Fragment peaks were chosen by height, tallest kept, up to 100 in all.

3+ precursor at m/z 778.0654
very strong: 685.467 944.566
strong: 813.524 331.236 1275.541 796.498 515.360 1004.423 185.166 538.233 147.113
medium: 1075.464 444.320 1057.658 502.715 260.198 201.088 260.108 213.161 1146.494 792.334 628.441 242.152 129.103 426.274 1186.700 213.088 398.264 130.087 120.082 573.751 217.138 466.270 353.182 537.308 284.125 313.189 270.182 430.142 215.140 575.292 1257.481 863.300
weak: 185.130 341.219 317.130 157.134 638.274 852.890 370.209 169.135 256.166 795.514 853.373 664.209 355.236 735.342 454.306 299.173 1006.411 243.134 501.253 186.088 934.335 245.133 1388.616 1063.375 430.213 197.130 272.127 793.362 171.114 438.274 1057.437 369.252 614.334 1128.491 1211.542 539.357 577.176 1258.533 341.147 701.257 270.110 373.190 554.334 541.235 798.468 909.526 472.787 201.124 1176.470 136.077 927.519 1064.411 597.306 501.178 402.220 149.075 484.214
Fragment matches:
129.103	y1-H2O+
130.087	y1-NH3+
147.113	y1+
157.134	internal IA-CO
171.114	internal IG
185.130	internal IA
185.166	a2+
186.088	internal QG
201.088	internal AE
213.088	internal PD
213.161	b2+
215.140	internal EI-CO
217.138	internal IM-CO
242.152	internal IGA
243.134	internal EI
245.133	internal IM
256.166	internal AIA
260.108	internal MQ
260.198	y2+
270.110	internal GPD
270.182	b3+
272.127	internal AAE
284.125	internal PDA
299.173	internal QGI
317.130	internal MQG
331.236	y3+
341.147	internal GPDA
341.219	b4+
355.236	internal GIAI
369.252	internal IAIA
370.209	internal QGIA
373.190	internal IMQ
430.142	internal C[Carbamidomethyl]GPD
430.213	internal IMQG
444.320	y4+
472.787	y9++
515.360	y5+
575.292	b6+
628.441	y6+
685.467	y7+
792.334	b8+
796.498	y8-NH3+
813.524	y8+
944.566	y9+
1004.423	b10+
1057.437	b11-H2O+
1057.658	y10+
1075.464	b11+
1128.491	b12-H2O+
1146.494	b12+
1186.700	y11+
1211.542	b13-CH4SO+
1275.541	b13+
1388.616	b14+
Potential peptides:
1) VIGASM[Oxidation]C[Carbamidomethyl]GPDAAEIMQGIAIALK | 99%
Modifications: oxidation on M6 and carbamidomethylation on C7
Error: +4.6 ppm
Bonds covered: 18 of 22
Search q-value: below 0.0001
Neutral mass: 2331.174 Da
Order taken from the database: V1-I2, S5-M6, C7-G8, P9-D10

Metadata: The sample material stems from Arabidopsis thaliana. Conditions of this sample: strain: Col-0; genotype: wild type; material: seedlings (cotyledons); treatment: lincomycin; time: 6 days after sowing; extract: soluble protein fraction. The proteins had been digested by trypsin. Acquisition instrument: Q Exactive.